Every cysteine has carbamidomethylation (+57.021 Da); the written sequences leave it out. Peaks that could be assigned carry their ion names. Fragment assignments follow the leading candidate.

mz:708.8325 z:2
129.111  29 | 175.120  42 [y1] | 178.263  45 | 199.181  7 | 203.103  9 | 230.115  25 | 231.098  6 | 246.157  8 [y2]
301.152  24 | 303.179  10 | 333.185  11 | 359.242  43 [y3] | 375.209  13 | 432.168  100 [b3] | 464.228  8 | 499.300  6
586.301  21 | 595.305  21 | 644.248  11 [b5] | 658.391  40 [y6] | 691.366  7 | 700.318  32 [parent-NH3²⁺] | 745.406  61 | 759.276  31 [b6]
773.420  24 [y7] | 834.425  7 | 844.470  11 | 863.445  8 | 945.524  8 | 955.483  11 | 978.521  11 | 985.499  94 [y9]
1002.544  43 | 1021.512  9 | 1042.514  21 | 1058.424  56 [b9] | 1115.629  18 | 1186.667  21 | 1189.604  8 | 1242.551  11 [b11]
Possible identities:
- RCDPDDALDIAR (very strong)
Elemental formula: C56H93N19O22S | Theoretical neutral mass: 1415.6463 Da | Share of listed intensity explained: 51% | Cleavages seen: 6 of 11

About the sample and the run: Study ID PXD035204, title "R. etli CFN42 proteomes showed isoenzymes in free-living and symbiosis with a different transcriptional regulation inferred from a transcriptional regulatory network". Sample organism: Rhizobium etli CFN 42. Sample conditions: strain: CFN42; material: bacteroids from root nodules; setting: symbiosis with Phaseolus vulgaris; time: 18 days post-inoculation. Peptides were produced with trypsin as the protease. Instrument = LTQ; fragmentation = HCD.